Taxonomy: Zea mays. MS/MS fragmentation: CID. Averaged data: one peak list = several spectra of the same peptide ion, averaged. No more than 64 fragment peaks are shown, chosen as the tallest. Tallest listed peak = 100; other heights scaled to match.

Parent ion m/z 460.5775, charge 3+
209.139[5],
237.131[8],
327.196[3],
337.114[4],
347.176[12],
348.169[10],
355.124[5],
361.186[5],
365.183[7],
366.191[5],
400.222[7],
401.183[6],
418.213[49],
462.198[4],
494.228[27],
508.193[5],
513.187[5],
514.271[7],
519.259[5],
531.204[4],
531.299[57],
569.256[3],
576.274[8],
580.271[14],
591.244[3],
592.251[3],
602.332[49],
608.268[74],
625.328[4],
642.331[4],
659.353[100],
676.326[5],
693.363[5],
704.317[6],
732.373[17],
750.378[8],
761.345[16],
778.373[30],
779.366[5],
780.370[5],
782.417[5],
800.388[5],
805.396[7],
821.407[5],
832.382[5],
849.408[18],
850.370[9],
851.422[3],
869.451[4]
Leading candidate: HVQENLGALGWR
Est. probability: 0.99
Other possibilities: none
Backbone bonds with an ion: 8 of 11
Order not shown by the fragments: H1-V2, G10-R12
What each peak is:
a2	209.14
b2	237.13
b3-H2O	347.18
b3	365.18
y3-NH3	401.18
y3	418.21
b4	494.23
y4-NH3	514.27
y4	531.30
a5	580.27
b5-NH3	591.24
y5	602.33
b5	608.27
y6-NH3	642.33
y6	659.35
a7	750.38
b7-NH3	761.35
b7	778.37
b7 iso1	779.37
a8	821.41
b8-NH3	832.38
b8	849.41
y8-NH3	869.45